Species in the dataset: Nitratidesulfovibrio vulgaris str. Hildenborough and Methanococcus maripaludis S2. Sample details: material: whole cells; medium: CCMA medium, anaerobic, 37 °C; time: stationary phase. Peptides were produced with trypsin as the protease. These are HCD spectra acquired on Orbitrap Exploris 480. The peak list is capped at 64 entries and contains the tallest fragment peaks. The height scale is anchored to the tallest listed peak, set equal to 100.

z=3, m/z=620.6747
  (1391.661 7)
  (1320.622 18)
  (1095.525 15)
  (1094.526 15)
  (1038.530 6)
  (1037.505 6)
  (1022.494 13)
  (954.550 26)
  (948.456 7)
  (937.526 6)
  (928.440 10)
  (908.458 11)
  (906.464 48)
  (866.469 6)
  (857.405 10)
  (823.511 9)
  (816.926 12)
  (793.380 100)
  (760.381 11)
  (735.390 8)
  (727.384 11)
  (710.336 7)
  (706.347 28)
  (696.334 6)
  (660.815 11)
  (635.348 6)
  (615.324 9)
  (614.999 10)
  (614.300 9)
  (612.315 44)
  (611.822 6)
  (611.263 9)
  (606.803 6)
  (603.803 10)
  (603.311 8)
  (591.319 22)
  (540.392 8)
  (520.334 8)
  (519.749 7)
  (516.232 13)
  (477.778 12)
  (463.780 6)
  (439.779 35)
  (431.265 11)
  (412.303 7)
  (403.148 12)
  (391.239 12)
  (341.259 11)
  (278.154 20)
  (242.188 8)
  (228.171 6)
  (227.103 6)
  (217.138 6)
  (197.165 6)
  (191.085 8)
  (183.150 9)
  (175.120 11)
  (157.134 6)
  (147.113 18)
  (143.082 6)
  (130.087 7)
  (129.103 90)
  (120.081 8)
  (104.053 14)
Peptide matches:
* KVIKAPEGMLSDAEIMK: very high
PTMs: none; Monoisotopic mass: 1858.9896 Da; Precursor mass error: +6.8 ppm; Bond coverage: 13 of 16; Protein match: Tungsten-containing formylmethanofuran dehydrogenase 2 subunit B (fwdB, Q6LWL8); Location: 408-424; Precursor neutral mass: 1859.002 Da
Ion assignments:
793.380 y7
129.103 y1-H2O
906.464 y8
706.347 y6
954.550 b9
591.319 y5
278.154 y2
147.113 y1
1320.622 y12
1095.525 y10 13C
1094.526 y10
104.053 M immonium
403.148 int SDAE
477.778 b9^2
816.926 y15^2
391.239 y3
341.259 b3
660.815 y12^2
760.381 y14^2
614.999 p-NH3^3
823.511 b8
242.188 int IK
540.392 b5
735.390 b14^2
130.087 y1-NH3
1391.661 y13
227.103 int PE
696.334 y13^2
937.526 b9-NH3
635.348 b12^2
1037.505 y9
228.171 b2